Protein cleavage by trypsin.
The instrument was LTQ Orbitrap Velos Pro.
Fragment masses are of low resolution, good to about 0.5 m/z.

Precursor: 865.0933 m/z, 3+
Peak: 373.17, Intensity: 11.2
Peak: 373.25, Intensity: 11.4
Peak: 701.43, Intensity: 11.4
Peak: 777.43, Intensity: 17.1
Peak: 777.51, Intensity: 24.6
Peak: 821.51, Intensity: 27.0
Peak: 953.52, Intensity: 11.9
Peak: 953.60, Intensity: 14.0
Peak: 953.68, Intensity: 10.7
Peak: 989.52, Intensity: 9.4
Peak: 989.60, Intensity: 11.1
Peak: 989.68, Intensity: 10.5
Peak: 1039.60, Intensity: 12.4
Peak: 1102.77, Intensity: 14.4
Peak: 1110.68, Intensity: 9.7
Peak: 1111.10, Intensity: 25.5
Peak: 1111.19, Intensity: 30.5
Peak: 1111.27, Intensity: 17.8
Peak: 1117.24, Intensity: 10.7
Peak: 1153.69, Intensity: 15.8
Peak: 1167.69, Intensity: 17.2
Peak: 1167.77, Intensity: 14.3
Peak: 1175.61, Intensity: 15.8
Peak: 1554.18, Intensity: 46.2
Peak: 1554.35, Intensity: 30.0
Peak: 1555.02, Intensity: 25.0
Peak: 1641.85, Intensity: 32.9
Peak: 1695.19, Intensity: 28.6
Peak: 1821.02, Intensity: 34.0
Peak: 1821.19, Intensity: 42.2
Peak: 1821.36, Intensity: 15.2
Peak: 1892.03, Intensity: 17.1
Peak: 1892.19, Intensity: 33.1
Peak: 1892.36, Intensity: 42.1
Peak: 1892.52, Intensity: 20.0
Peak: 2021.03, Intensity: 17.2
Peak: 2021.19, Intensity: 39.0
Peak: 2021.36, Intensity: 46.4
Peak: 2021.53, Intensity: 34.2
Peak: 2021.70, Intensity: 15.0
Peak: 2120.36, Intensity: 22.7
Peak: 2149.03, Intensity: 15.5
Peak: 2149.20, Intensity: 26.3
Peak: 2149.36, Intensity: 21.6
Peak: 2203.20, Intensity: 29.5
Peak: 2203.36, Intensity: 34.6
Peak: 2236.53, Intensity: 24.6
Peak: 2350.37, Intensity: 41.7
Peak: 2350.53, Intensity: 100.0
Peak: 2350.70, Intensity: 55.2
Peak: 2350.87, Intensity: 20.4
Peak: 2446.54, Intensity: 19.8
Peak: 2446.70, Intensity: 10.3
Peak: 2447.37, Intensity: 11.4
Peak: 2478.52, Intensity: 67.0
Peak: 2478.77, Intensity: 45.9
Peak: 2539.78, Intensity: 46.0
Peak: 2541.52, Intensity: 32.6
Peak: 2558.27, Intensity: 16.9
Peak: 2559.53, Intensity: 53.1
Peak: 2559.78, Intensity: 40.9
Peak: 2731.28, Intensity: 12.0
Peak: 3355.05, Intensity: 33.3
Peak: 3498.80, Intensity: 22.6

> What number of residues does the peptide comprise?
Number of residues: 22.

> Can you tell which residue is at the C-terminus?
Lysine, written K.

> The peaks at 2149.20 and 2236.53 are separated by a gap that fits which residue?
The step is 87.33; serine (S) has residue mass 87.03 and matches it.

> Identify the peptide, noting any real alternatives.
DQNSQEAHESIRPTNIWLTPEK
Chance of being right: 0.99

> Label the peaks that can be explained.
y3 373.25
b9 1039.60
b19++ 1111.19
y20++ 1175.61
y15 1821.19
y16 1892.36
y17 2021.36
b18 2120.36
y18 2149.20
b19-H2O 2203.36
y19 2236.53
y20 2350.53
y21 2478.52